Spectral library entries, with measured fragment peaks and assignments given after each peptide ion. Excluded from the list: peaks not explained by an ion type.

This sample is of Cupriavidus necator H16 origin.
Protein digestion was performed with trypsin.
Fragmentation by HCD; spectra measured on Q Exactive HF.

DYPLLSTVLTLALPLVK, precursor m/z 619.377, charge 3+
```text
  129.102 | 0.091 <y1-H2O>
  136.076 | 0.466 <immonium Y>
  147.113 | 0.098 <y1>
  246.181 | 0.149 <y2>
  251.103 | 1.000 <a2>
  279.098 | 0.110 <b2>
  310.213 | 0.148 <int. PLV>
  324.228 | 0.141 <int. PLL>
  411.261 | 0.080 <int. PLLS>
  456.318 | 0.655 <y4>
  489.236 | 0.062 <b4>
  569.402 | 0.261 <y5>
  602.318 | 0.072 <b5>
  611.374 | 0.142 <int. PLLSTV>
  640.439 | 0.514 <y6>
  753.525 | 0.291 <y7>
  854.572 | 0.354 <y8>
  871.456 | 0.075 <b8-H2O>
  967.654 | 0.148 <y9>
```
Assignment confidence: 0.99

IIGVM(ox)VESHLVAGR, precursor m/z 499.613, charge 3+
```text
  110.072 | 0.072 <immonium H>
  129.102 | 0.216 <int. GV-CO>
  143.118 | 0.033 <int. IG-CO>
  157.097 | 0.099 <int. GV>
  171.113 | 0.052 <int. IG>
  175.119 | 0.104 <y1>
  199.181 | 1.000 <a2>
  201.124 | 0.044 <int. VE-CO>
  219.116 | 0.066 <int. VM(ox)-CO>
  227.175 | 0.194 <b2>
  229.119 | 0.038 <int. VE>
  232.140 | 0.078 <y2>
  247.111 | 0.061 <int. VM(ox)>
  284.197 | 0.068 <b3>
  303.178 | 0.179 <y3>
  304.132 | 0.283 <int. GVM(ox)>
  326.698 | 0.039 <y6^2>
  370.215 | 0.046 <y7^2>
  402.246 | 0.198 <y4>
  403.200 | 0.041 <int. GVM(ox)V>
  434.735 | 0.036 <y8^2>
  461.918 | 0.040 <y13^3>
  484.270 | 0.087 <y9^2>
  515.330 | 0.153 <y5>
  525.789 | 0.198 <y10-CH4SO^2>
  548.784 | 0.031 <y10-H2O^2>
  557.787 | 0.385 <y10^2>
  575.321 | 0.055 <y11-CH4SO^2>
  603.833 | 0.398 <y12-CH4SO^2>
  607.322 | 0.062 <y11^2>
  626.828 | 0.036 <y12-H2O^2>
  635.832 | 0.582 <y12^2>
  652.389 | 0.149 <y6>
  692.378 | 0.101 <y13^2>
  739.422 | 0.334 <y7>
  868.464 | 0.393 <y8>
  967.532 | 0.265 <y9>
  1050.570 | 0.073 <y10-CH4SO>
  1114.567 | 0.059 <y10>
```
Assignment confidence: 0.99

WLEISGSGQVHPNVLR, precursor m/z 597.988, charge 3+
```text
  159.092 | 0.528 <immonium W>
  175.119 | 0.214 <y1>
  185.165 | 0.055 <int. VL-CO>
  213.160 | 0.058 <int. VL>
  243.134 | 0.173 <int. LE>
  272.176 | 1.000 <a2>
  288.202 | 0.094 <y2>
  300.171 | 0.363 <b2>
  429.214 | 0.248 <b3>
  510.290 | 0.060 <y9^2>
  553.809 | 0.110 <y10^2>
  582.318 | 0.268 <y11^2>
  625.834 | 0.765 <y12^2>
  682.375 | 0.291 <y13^2>
  735.426 | 0.539 <y6>
  737.891 | 0.214 <y14-H2O^2>
  746.897 | 0.406 <y14^2>
  803.441 | 0.100 <y15^2>
  803.940 | 0.139 <y15^2 13C>
  834.495 | 0.204 <y7>
  1019.577 | 0.118 <y9>
  1106.605 | 0.069 <y10>
  1250.656 | 0.191 <y12>
```
Assignment confidence: 0.99

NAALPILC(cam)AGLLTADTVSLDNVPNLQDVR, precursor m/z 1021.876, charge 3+
```text
  211.144 | 0.027 <int. LP>
  212.103 | 0.025 <int. PN>
  229.129 | 0.078 <a3>
  257.124 | 0.456 <b3>
  274.187 | 0.140 <y2>
  324.228 | 0.029 <int. LPI>
  325.187 | 0.031 <int. PNL>
  342.213 | 0.020 <a4>
  370.208 | 0.185 <b4>
  389.214 | 0.054 <y3>
  421.229 | 0.031 <y7^2>
  517.273 | 0.050 <y4>
  555.296 | 0.024 <int. PILC(cam)A>
  568.271 | 0.021 <int. PNLQD>
  580.346 | 0.036 <b6>
  612.317 | 0.023 <int. PILC(cam)AG>
  630.358 | 0.025 <y5>
  676.405 | 0.019 <b7-NH3>
  693.429 | 0.033 <b7>
  744.400 | 0.028 <y6>
  824.428 | 0.031 <y7-NH3>
  841.453 | 1.000 <y7>
  853.460 | 0.027 <b8>
  924.500 | 0.025 <b9>
  940.524 | 0.088 <y8>
  981.518 | 0.025 <b10>
  1054.565 | 0.126 <y9>
  1094.606 | 0.046 <b11>
  1152.565 | 0.021 <y10-NH3>
  1169.591 | 0.192 <y10>
  1282.676 | 0.071 <y11>
  1352.685 | 0.037 <y12-NH3>
  1369.708 | 0.221 <y12>
  1451.749 | 0.023 <y13-NH3>
  1468.777 | 0.033 <y13>
  1569.828 | 0.020 <y14>
  1684.851 | 0.027 <y15>
  1755.893 | 0.029 <y16>
  1856.945 | 0.040 <y17>
```
Assignment confidence: 0.99

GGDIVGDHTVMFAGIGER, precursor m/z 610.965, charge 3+
```text
  158.093 | 0.107 <y1-NH3>
  175.119 | 0.268 <y1>
  201.124 | 0.189 <int. TV>
  228.134 | 0.191 <int. GIG>
  229.119 | 0.068 <int. DI>
  230.077 | 0.604 <b3>
  310.115 | 0.129 <int. GDH>
  315.166 | 0.520 <a4>
  343.161 | 0.356 <b4>
  344.159 | 0.068 <y3-NH3>
  361.183 | 0.351 <y3>
  409.183 | 0.099 <int. VGDH>
  411.162 | 0.117 <int. GDHT>
  474.268 | 0.137 <y4>
  531.289 | 1.000 <y5>
  600.301 | 0.123 <y11-H2O^2>
  602.326 | 0.729 <y6>
  609.305 | 0.199 <y11^2>
  686.327 | 0.201 <y13-H2O^2>
  695.332 | 0.248 <y13^2>
  735.861 | 0.255 <b15^2>
  744.867 | 0.561 <y14^2>
  749.394 | 0.637 <y7>
  801.408 | 0.101 <y15^2>
  852.386 | 0.126 <b9>
  878.423 | 0.098 <y17-H2O^2>
  880.435 | 0.715 <y8>
  933.442 | 0.082 <b10-H2O>
  951.454 | 0.216 <b10>
  979.503 | 0.379 <y9>
  1080.553 | 0.308 <y10>
  1082.486 | 0.234 <b11>
  1229.564 | 0.063 <b12>
```
Assignment confidence: 0.99